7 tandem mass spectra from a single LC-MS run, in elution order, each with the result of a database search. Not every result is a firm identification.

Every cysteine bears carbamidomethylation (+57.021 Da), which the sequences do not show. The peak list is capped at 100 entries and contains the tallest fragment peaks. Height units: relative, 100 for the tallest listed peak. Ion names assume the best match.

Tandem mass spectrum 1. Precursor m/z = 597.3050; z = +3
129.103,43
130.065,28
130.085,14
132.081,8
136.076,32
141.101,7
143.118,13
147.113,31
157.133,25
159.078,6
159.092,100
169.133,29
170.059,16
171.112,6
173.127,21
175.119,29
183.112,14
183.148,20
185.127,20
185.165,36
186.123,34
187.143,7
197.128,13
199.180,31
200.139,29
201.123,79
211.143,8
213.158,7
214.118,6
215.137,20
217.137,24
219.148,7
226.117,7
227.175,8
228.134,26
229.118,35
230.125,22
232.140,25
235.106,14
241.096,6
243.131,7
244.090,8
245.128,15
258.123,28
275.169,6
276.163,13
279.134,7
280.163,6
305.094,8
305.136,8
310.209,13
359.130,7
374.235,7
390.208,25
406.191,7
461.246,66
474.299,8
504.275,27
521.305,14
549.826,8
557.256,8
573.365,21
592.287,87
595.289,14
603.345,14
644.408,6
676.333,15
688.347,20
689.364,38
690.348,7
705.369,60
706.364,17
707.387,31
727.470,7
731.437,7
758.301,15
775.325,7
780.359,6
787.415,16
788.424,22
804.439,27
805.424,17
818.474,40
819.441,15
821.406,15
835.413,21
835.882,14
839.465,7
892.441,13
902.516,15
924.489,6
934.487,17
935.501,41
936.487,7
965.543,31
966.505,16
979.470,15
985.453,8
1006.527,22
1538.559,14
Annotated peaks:
* 175.119 = y1
* 390.208 = y3
* 461.246 = y4
* 592.287 = y5
* 705.369 = y6
* 804.439 = y7
* 185.127 = b2
* 557.256 = b5
* 775.325 = b7
* 985.453 = b9
* 688.347 = y6-NH3
* 787.415 = y7-NH3
* 758.301 = b7-NH3
* 157.133 = a2
* 310.209 = PIV internal
* 788.424 = y7-NH3 isotope
Peptide candidates:
1) ALENEMSPIVIMATNR as its M+1 isotope 0.99
PTMs: none
Bond coverage: 9 of 15
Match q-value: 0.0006
From protein: RuvB-like helicase (PSYICH_LOCUS12951, A0A9P0GEB5)

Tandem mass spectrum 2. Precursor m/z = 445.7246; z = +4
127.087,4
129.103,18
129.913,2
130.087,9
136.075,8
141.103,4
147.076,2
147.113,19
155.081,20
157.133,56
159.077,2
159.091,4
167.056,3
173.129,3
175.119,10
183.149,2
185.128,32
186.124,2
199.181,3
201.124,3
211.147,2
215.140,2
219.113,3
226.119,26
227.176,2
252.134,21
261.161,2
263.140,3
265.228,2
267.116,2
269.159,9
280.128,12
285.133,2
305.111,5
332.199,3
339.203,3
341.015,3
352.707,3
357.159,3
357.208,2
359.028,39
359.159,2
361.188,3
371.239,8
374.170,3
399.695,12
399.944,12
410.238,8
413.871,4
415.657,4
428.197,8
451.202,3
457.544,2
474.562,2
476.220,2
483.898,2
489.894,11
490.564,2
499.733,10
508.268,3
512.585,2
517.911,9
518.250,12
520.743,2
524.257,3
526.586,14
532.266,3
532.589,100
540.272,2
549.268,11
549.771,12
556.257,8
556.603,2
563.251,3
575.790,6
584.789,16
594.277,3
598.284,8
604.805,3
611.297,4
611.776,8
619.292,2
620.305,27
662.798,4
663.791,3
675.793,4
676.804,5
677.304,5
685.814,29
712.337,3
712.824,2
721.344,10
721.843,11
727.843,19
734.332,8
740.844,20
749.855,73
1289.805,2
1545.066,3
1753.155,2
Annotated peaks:
* 147.113 = y1
* 499.733 = y8^2+
* 549.268 = y9^2+
* 584.789 = y10^2+
* 620.305 = y11^2+
* 721.344 = y13^2+
* 749.855 = y14^2+
* 399.695 = y15^4+
* 185.128 = b2
* 339.203 = b4
* 410.238 = b5
* 129.103 = y1-H2O
* 130.087 = y1-NH3
* 611.297 = y11-H2O^2+
* 712.337 = y13-H2O^2+
* 712.824 = y13-NH3^2+
* 740.844 = y14-H2O^2+
* 157.133 = a2
* 226.119 = APG internal
* 357.159 = PGAM internal
* 428.197 = PGAMA internal
* 159.091 = imm W
* 399.944 = y15^4+ isotope
* 549.771 = y9^2+ isotope
* 721.843 = y13^2+ isotope
Peptide candidates:
1) LAPGAMAAVGLTWEQVK, carrying a calcium ion in place of two protons (+37.947 Da) at an undetermined site 0.90
From protein: Fatty acid synthase (PSYICH_LOCUS15116, A0A9P0DBQ1)

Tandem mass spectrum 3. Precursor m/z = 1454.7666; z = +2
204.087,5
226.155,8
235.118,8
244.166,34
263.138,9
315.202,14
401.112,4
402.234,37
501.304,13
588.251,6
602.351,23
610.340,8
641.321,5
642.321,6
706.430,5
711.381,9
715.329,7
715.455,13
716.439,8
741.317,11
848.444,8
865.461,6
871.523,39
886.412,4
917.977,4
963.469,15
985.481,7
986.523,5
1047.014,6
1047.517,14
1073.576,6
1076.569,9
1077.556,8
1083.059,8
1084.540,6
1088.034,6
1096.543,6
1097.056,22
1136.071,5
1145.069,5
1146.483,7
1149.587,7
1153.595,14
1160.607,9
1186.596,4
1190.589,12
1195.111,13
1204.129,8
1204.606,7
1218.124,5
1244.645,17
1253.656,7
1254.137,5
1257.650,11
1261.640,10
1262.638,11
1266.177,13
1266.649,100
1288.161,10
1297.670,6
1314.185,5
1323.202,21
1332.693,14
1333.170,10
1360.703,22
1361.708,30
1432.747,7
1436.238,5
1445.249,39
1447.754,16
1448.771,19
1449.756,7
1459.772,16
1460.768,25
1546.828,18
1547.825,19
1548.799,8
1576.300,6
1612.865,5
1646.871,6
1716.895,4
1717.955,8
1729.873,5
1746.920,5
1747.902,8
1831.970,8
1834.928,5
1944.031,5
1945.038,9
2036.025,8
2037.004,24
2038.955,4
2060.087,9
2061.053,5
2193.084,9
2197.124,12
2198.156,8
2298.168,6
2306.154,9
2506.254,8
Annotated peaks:
* 244.166 = y2
* 315.202 = y3
* 402.234 = y4
* 501.304 = y5
* 602.351 = y6
* 871.523 = y9
* 1073.576 = y11
* 1160.607 = y12
* 1447.754 = y15
* 1546.828 = y16
* 1831.970 = y19
* 1945.038 = y20
* 2060.087 = y21
* 2197.124 = y22
* 2298.168 = y23
* 1149.587 = y23^2+
* 1218.124 = y24^2+
* 1266.649 = y25^2+
* 1323.202 = y26^2+
* 263.138 = b2
* 610.340 = b5
* 711.381 = b6
* 848.444 = b7
* 963.469 = b8
* 1076.569 = b9
* 1262.638 = b11
* 1361.708 = b12
* 1460.768 = b13
* 1747.902 = b16
* 1834.928 = b17
* 917.977 = b17^2+
* 2037.004 = b19
* 1047.517 = b20^2+
* 2193.084 = b21
* 1097.056 = b21^2+
* 2306.154 = b22
* 1153.595 = b22^2+
* 1204.129 = b23^2+
* 2506.254 = b24
* 1253.656 = b24^2+
* 1332.693 = b26^2+
* 226.155 = y2-H2O
* 1257.650 = y25-H2O^2+
* 1314.185 = y26-H2O^2+
* 1729.873 = b16-H2O
* 865.461 = b16-H2O^2+
* 1088.034 = b21-H2O^2+
* 1145.069 = b22-NH3^2+
* 1195.111 = b23-H2O^2+
* 1244.645 = b24-H2O^2+
* 1288.161 = b25-H2O^2+
* 1445.249 = prec-H2O^2+
* 235.118 = PH internal
* 588.251 = PHTHD internal
* 1547.825 = y16 isotope
Peptide candidates:
1) YVLPHTHDLN[+0.9840]AVVSSLSSDGVLTVSAPK as its M+1 isotope 0.90
PTMs: deamidation on N10
Bond coverage: 21 of 27
From protein: SHSP domain-containing protein (PSYICH_LOCUS8704, A0A9P0GCU5)

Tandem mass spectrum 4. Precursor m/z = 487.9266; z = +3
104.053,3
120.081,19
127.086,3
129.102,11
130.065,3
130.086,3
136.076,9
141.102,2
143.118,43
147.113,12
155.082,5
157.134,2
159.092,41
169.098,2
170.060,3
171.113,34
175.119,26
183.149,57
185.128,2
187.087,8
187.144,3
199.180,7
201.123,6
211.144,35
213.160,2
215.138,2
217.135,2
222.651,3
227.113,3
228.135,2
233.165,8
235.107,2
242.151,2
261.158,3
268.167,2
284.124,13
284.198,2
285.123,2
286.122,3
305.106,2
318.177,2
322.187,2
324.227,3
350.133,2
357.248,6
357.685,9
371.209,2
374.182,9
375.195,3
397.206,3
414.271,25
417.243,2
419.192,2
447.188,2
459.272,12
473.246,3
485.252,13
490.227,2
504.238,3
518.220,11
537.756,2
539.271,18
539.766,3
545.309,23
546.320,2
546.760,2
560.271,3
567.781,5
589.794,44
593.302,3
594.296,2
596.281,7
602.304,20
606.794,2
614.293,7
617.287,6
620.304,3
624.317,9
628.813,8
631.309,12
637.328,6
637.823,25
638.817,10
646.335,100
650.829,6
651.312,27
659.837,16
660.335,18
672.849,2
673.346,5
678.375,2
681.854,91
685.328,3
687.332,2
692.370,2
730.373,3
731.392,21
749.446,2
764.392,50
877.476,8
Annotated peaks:
* 147.113 = y1
* 357.248 = y3
* 414.271 = y4
* 545.309 = y5
* 731.392 = y6
* 211.144 = b2
* 397.206 = b4
* 560.271 = b5
* 631.309 = b6
* 730.373 = b7
* 129.102 = y1-H2O
* 130.086 = y1-NH3
* 357.685 = y6-NH3^2+
* 183.149 = a2
* 268.167 = GPL internal
* 284.124 = PAD internal
* 286.122 = MGP internal
* 350.133 = ADY internal
* 447.188 = PADY internal
* 518.220 = PADYA internal
* 104.053 = imm M
* 136.076 = imm Y
* 159.092 = imm W
Peptide candidates:
1) LPADYAVWMGPLK as its M+1 isotope 0.99
PTMs: none
Bond coverage: 9 of 12
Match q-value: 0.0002
From protein: Xaa-Pro dipeptidase (PSYICH_LOCUS4536, A0A9P0CH63)

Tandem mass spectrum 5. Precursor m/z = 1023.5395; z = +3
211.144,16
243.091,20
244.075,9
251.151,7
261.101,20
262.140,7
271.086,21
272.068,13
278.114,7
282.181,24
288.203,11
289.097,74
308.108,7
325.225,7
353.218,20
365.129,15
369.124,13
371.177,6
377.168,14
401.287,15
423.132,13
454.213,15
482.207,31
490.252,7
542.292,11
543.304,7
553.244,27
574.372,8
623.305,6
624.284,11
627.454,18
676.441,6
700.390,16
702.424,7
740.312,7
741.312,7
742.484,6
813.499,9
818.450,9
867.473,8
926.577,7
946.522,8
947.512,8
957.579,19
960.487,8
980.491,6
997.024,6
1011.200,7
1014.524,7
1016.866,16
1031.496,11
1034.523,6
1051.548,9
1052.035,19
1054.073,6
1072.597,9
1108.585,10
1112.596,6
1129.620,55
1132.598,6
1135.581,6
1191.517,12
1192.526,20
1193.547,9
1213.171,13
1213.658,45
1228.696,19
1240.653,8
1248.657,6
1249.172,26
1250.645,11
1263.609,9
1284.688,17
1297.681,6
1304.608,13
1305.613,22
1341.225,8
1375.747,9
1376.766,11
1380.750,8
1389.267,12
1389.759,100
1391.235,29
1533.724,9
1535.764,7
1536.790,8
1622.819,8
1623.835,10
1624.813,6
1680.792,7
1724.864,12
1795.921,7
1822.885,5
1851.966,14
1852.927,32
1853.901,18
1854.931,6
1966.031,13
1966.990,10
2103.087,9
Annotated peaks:
* 288.203 = y2
* 401.287 = y3
* 627.454 = y5
* 742.484 = y6
* 957.579 = y8
* 1072.597 = y9
* 1129.620 = y10
* 1228.696 = y11
* 1375.747 = y12
* 1535.764 = y13
* 1622.819 = y14
* 1051.548 = y19^2+
* 1213.171 = y22^2+
* 1248.657 = y23^2+
* 1389.267 = y26^2+
* 289.097 = b2
* 1112.596 = y10-NH3
* 1380.750 = y26-NH3^2+
* 271.086 = b2-H2O
* 272.068 = b2-NH3
* 369.124 = b3-NH3
* 482.207 = b4-NH3
* 553.244 = b5-NH3
* 623.305 = b6-H2O
* 624.284 = b6-NH3
* 946.522 = b9-H2O
* 947.512 = b9-NH3
* 542.292 = b10-H2O^2+
* 960.487 = b18-NH3^2+
* 261.101 = a2
* 1016.866 = prec-NH3^3+
* 282.181 = PLA internal
* 353.218 = PLAA internal
* 371.177 = CPL internal
* 574.372 = PIIHL internal
* 1389.759 = y26^2+ isotope
* 1623.835 = y14 isotope
Peptide candidates:
1) QCPLAAPIIHLGATSCFVGDNTDLIILR as its M+3 isotope 0.99
PTMs: only the fixed ones
Bond coverage: 15 of 27
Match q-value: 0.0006
From protein: Adenylosuccinate lyase (PSYICH_LOCUS4437, A0A9P0CN10)

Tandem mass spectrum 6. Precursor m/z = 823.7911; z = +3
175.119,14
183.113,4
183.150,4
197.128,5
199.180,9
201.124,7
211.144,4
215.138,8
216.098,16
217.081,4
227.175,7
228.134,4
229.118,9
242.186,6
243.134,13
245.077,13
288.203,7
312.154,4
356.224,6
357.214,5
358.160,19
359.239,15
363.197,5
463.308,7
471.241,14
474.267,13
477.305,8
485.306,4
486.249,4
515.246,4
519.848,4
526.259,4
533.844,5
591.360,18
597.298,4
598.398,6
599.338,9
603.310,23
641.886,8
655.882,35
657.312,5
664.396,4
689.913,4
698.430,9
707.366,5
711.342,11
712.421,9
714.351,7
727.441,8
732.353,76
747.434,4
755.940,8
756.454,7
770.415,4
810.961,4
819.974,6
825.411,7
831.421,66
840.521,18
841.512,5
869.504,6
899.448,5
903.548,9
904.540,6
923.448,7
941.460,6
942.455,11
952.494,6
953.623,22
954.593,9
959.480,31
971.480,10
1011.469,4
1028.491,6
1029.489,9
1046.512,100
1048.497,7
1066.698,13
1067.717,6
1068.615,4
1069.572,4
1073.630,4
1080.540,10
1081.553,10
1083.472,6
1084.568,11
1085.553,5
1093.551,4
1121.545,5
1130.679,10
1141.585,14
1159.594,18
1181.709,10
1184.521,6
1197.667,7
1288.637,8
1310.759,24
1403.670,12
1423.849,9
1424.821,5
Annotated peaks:
* 175.119 = y1
* 288.203 = y2
* 903.548 = y8
* 1073.630 = y10
* 1130.679 = y11
* 971.480 = b8
* 486.249 = b8^2+
* 1084.568 = b9
* 1141.585 = b10
* 825.411 = b7-NH3
Peptide candidates:
1) RLIEESNELGPVGGIFNLAAVLR as its M+2 isotope 0.55
2) RLIEESNELGPVGGIFN[+0.9840]LAAVLR as its M+1 isotope 0.10

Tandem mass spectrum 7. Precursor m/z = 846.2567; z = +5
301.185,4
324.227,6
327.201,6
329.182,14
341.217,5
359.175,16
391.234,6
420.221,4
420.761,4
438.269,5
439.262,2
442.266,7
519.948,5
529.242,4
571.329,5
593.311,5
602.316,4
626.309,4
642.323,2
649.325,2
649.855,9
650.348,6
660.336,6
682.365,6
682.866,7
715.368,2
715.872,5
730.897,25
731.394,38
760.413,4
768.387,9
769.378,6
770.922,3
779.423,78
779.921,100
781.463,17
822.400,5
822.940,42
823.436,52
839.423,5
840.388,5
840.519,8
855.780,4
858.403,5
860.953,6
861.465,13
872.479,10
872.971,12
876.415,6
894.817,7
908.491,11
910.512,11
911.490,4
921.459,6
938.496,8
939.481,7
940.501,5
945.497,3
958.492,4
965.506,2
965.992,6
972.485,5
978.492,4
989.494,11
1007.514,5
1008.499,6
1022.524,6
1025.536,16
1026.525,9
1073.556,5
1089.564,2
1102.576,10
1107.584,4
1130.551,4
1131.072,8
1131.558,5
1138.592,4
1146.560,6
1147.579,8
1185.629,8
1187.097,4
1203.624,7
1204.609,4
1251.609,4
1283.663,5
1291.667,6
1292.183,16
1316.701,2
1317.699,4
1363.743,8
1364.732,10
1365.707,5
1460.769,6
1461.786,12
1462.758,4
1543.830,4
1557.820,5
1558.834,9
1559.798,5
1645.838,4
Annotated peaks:
* 301.185 = y3
* 571.329 = y6
* 781.463 = y8
* 391.234 = y8^2+
* 910.512 = y9
* 1025.536 = y10
* 1363.743 = y13
* 682.365 = y13^2+
* 1460.769 = y14
* 730.897 = y14^2+
* 1557.820 = y15
* 779.423 = y15^2+
* 519.948 = y15^3+
* 822.940 = y16^2+
* 872.479 = y17^2+
* 965.506 = y19^2+
* 1022.524 = y20^2+
* 1130.551 = y22^2+
* 1187.097 = y23^2+
* 1292.183 = y25^2+
* 894.817 = y26^3+
* 359.175 = b3
* 660.336 = b6
* 876.415 = b8
* 989.494 = b9
* 1102.576 = b10
* 1203.624 = b11
* 1316.701 = b12
* 1543.830 = b14
* 1007.514 = y10-H2O
* 1008.499 = y10-NH3
* 770.922 = y15-NH3^2+
* 1283.663 = y25-NH3^2+
* 529.242 = b5-H2O
* 642.323 = b6-H2O
* 858.403 = b8-H2O
* 972.485 = b9-NH3
* 1185.629 = b11-H2O
* 324.227 = PII internal
* 327.201 = NIV internal
* 329.182 = TLN internal
* 341.217 = LNI internal
* 420.221 = PPPQ internal
* 442.266 = ITLN internal
* 682.866 = y13^2+ isotope
* 731.394 = y14^2+ isotope
* 779.921 = y15^2+ isotope
* 823.436 = y16^2+ isotope
* 1317.699 = b12 isotope
* 1558.834 = y15 isotope
Peptide candidates:
1) NLMSTLSELITLNIVPIIN[+0.9840]TNDAVSPPPQIDEPIGGRPGK as its M+2 isotope 0.65
2) NLMSTLSELITLNIVPIINTN[+0.9840]DAVSPPPQIDEPIGGRPGK as its M+2 isotope 0.15
3) NLMSTLSELITLNIVPIINTNDAVSPPPQ[+0.9840]IDEPIGGRPGK as its M+2 isotope 0.10
From protein: Uncharacterized protein (PSYICH_LOCUS665, A0A9P0CKB1)

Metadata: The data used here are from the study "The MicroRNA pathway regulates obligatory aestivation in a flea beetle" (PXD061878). Sampled organism(s): Psylliodes chrysocephalus. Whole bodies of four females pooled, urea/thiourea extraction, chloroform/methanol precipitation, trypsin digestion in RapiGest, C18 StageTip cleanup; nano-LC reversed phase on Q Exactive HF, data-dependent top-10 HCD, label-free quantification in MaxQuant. Experimental condition: material: whole body, adult females (pool of 4). The protease used was trypsin. Fragmentation mode: HCD.